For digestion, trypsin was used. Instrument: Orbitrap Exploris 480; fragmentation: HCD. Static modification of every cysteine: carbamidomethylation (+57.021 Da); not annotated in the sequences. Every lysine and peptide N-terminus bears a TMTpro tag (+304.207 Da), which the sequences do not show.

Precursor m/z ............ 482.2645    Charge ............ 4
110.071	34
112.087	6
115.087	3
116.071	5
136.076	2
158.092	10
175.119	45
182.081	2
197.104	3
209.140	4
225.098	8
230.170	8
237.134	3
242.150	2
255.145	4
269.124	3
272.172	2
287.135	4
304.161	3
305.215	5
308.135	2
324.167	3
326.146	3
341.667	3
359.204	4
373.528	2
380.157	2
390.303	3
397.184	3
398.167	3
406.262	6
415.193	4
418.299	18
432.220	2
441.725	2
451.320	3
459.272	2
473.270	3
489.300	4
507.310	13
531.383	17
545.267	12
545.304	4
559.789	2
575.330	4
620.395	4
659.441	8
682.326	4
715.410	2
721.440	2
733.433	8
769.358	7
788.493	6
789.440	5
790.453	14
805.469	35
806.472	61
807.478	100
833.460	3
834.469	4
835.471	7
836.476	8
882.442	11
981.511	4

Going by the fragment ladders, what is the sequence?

The precursor is at m/z 482.2645, its charge is 4+, and its neutral mass is 1925.029 Da.

y series (read from the C-terminus; start 19.018, water plus a proton):
y1 175.119: +156.101 = R
y2 272.172: +97.053 = P
y3 359.204: +87.032 = S
y? 545.267: +186.063 = a gap, perhaps W, or A + D, or E + G
y? 682.326: +137.059 = H
y? 769.358: +87.032 = S
y? 882.442: +113.084 = L/I
y? 981.511: +99.069 = V
Spacing between the final y ion and MH+: 944.53 = an open gap

From the N-terminus, the b series, with one proton (1.007) as its origin:
b1 406.262: +405.255 = T with the terminal +304.21
b2 507.310: +101.048 = T
b3 620.395: +113.085 = L/I
b4 721.440: +101.045 = T

Between the cleavages of b 721.440 and y 981.511, by the precursor mass: 224.09 = a gap, perhaps H + S

The steps fix TTLT[224.09 Da]VLSH[186.063 Da]SPR, where a mass stands for residues that they leave open. Read L as L or I.

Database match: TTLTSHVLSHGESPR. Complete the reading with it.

Gap 224.09 -> SH (224.091)
Gap 186.063 -> GE (186.064)
Its calculated mass is 1925.029 Da, and the precursor gives 1925.029.

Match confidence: 0.99
Fragment matches: 110.071 = H immonium, 112.087 = R-NH3 immonium, 158.092 = y1-NH3, 175.119 = y1, 255.145 = y2-NH3, 272.172 = y2, 305.215 = tag ion, 308.135 = internal TSH-H2O, 324.167 = internal SHV, 326.146 = internal TSH, 341.667 = y6++, 359.204 = y3, 373.528 = y10+++, 406.262 = b1, 441.725 = y8++, 473.270 = b6++, 489.300 = b2-H2O, 507.310 = b2, 545.267 = y5, 559.789 = y10++, 620.395 = b3, 682.326 = y6, 721.440 = b4, 769.358 = y7, 882.442 = y8, 981.511 = y9